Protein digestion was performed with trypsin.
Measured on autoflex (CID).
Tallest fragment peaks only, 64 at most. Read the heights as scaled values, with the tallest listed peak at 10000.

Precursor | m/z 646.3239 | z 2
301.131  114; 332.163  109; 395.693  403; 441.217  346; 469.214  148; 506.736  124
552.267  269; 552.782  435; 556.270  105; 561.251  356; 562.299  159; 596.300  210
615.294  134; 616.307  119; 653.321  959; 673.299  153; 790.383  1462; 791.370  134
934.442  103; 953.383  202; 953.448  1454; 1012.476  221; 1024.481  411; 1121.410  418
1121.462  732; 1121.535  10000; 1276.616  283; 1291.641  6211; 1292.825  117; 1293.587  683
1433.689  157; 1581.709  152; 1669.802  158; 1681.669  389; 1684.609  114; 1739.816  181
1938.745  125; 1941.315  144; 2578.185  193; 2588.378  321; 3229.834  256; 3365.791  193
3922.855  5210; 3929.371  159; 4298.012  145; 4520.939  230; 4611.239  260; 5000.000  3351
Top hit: GIPAYHGFGGTSK, probability 99%
Modified residues: none | Elemental formula: C59H86N16O17 | Mass error: -1.9 ppm | Explained intensity: 56% | Cleavages seen: 6 of 12 | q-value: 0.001 | Measured neutral mass: 1290.633 Da | Stretches of unproven order: G1-I2, F8-K13
Peaks accounted for: 395.69 [y8++], 469.21 [int PAYH], 552.27 [y11-H2O++], 596.30 [y6], 653.32 [y7], 790.38 [y8], 953.45 [y9], 1024.48 [y10], 1121.54 [y11], 1291.64 [precursor]